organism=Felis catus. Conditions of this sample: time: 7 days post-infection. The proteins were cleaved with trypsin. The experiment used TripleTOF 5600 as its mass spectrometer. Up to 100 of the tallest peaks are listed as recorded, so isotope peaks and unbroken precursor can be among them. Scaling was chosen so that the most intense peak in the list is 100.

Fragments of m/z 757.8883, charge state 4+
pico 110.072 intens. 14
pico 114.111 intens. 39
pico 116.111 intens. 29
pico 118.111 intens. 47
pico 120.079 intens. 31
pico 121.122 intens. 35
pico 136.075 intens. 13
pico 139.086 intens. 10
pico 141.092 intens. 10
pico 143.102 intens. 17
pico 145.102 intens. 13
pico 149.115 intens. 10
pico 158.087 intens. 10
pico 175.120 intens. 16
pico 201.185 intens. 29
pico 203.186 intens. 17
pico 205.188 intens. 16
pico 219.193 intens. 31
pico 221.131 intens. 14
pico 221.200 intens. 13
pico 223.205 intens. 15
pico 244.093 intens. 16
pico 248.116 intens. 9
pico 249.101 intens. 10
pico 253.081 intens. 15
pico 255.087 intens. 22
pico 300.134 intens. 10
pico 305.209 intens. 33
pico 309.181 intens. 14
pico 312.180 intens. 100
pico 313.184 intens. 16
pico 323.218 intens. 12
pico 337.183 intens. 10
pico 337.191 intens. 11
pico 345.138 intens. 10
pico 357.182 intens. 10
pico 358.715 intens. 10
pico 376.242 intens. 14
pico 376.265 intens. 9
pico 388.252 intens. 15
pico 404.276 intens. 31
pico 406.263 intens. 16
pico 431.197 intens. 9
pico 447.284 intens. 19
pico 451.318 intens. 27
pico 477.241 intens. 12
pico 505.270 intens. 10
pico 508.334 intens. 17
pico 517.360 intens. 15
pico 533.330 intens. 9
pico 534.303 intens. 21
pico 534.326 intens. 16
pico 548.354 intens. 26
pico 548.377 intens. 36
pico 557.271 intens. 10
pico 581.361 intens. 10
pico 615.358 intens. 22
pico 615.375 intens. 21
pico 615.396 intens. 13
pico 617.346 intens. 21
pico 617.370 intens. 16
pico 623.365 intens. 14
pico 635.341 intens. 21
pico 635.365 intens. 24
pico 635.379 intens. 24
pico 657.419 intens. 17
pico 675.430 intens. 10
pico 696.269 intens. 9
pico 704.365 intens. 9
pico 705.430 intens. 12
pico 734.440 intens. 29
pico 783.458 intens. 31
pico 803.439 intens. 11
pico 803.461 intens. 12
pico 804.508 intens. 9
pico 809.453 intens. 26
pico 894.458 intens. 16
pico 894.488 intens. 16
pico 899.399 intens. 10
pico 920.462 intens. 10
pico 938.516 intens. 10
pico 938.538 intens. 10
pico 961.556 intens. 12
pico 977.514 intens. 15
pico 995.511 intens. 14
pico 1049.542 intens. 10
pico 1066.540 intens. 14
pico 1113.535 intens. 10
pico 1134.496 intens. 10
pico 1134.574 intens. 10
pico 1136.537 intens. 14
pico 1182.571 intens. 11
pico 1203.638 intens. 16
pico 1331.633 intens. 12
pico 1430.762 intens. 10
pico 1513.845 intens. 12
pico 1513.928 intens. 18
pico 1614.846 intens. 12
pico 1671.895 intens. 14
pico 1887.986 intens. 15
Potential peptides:
1. [+304.2054]-TQTVC[+57.0215]TFTNGALVQHQEWDGK[+304.2054] [0.99]
Modifications: an iTRAQ 8-plex tag on the N-terminus, carbamidomethylation on C5 and an iTRAQ 8-plex tag on K21
Chemical formula: C118[13C]14H206N36[15N]2O41S
Precursor error: -3.1 ppm
Matched intensity: 26%
Bonds covered: 13 of 20
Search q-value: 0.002
Stretches of unproven order: F7-N9, A11-H15, Q16-E17
Marked peaks: tag reporter at 118.111 | tag reporter at 114.111 | tag reporter at 121.122 | tag reporter at 116.111 | b4 at 734.440 | y1 at 451.318 | y4 at 809.453 | b3 at 635.365 | b3-H2O at 617.346 | y2 at 508.334 | b2 at 534.326 | b1 at 406.263 | b5 at 894.458 | b6-H2O at 977.514 | b6 at 995.511 | imm. H at 110.072 | y12 at 1671.895 | y3 at 623.365 | y6 at 1066.540 | y11 at 1614.846 | y5-H2O at 920.462